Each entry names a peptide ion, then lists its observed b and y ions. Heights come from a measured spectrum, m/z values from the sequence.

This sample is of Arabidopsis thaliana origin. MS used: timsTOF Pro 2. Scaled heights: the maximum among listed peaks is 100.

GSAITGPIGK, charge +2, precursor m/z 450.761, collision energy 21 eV
(216.098,83.6) b3
(430.230,66.4) b5
(471.293,100.0) y5
(572.340,97.0) y6
(685.424,76.9) y7
(756.461,15.7) y8

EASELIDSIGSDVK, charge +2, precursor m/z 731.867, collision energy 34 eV
(417.162,100.0) b4
(505.262,61.3) y5
(643.330,9.2) b6
(705.378,38.0) y7
(820.405,79.6) y8
(933.489,34.5) y9
(1046.573,44.4) y10

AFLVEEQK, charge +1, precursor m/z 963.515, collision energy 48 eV
(275.171,90.4) y2
(332.197,88.7) b3
(404.214,23.2) y3
(533.257,58.2) y4
(560.308,100.0) b5
(632.325,76.3) y5
(689.350,32.8) b6
(745.409,14.7) y6
(817.409,58.2) b7